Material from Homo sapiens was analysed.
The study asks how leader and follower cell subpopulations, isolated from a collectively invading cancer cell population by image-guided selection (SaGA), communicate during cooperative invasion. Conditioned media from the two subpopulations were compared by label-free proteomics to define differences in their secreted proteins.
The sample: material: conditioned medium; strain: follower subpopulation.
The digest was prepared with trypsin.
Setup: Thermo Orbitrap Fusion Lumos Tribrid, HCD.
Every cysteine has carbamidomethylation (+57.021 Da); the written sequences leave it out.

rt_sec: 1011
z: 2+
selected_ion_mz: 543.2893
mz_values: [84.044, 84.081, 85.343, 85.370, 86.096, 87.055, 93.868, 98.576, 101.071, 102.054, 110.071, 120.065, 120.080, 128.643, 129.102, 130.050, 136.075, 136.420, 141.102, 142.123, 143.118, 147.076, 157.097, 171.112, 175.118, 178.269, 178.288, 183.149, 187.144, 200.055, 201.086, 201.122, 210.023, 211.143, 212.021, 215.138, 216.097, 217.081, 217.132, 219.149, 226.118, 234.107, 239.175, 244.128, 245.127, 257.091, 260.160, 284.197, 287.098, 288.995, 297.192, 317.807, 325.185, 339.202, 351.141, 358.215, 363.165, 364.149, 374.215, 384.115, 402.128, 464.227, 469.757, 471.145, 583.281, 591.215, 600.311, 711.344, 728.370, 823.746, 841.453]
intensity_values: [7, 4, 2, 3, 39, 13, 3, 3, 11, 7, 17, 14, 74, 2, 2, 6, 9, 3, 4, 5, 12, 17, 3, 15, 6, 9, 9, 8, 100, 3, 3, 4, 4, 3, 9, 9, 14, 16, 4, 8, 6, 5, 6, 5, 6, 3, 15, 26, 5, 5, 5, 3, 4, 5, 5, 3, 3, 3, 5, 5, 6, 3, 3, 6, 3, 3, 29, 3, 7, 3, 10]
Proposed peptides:
1) FPLQPEAQR (highly likely, 85%)
PTMs: none
Chemical formula: C49H76N14O14
Monoisotopic mass: 1084.5665 Da
Share of listed intensity explained: 33%
Bond coverage: 6 of 8
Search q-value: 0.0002
Precursor neutral mass: 1084.564 Da
Specificity: one end was not made by the enzyme
Order taken from the database: P5-E6, A7-Q8
Fragment matches: 84.044 -> imm. E-H2O, 86.096 -> imm. L/I, 101.071 -> imm. Q, 102.054 -> imm. E, 120.080 -> imm. F, 175.118 -> y1+, 217.132 -> a2+, 245.127 -> b2+, 339.202 -> internal-PLQ, 358.215 -> b3+, 374.215 -> y3+, 469.757 -> y8++, 583.281 -> y5-NH3+, 600.311 -> y5+, 711.344 -> y6-NH3+, 728.370 -> y6+, 841.453 -> y7+